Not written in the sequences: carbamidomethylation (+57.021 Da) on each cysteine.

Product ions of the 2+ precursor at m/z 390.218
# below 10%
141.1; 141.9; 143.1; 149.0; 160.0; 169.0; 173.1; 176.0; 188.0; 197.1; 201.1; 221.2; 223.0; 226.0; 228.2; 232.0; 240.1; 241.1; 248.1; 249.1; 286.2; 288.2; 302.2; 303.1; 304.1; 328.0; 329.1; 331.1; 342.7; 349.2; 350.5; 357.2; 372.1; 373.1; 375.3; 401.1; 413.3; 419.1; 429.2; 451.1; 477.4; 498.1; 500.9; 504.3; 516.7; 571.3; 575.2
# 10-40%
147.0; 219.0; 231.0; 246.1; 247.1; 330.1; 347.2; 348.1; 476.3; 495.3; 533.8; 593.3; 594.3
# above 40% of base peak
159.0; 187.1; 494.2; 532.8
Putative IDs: {"DAVFTVK": "99%"}
Modified residues: none | Formula: C36H58N8O11 | Cleavages seen: 5 of 6 | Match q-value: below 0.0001 | Protein match: Trigger factor (tig, D6GU56) | Location: 232-238 | Organism: Filifactor alocis | Neutral mass: 778.421 Da | Residues whose order the peaks leave open: D1-A2
Fragment matches:
y1+: 147.0
a2+: 159.0
b2-H2O+: 169.0
b2+: 187.1
y2+: 246.1
b3+: 286.2
y3-NH3+: 330.1
y3+: 347.2
y4+: 494.2
y4+ isotope: 495.3
y5+: 593.3
y5+ isotope: 594.3

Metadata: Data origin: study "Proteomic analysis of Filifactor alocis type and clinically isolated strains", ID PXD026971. The sample is from Filifactor alocis. Conditions of this sample: material: cells; medium: fastidious anaerobe agar; time: 3 days; extract: tryptic digest (PreOmics iST). Peptides were generated by digestion with trypsin. Peptides were fragmented with HCD and the spectra were recorded on Orbitrap Fusion. Fragment masses are of low resolution, good to about 0.5 m/z.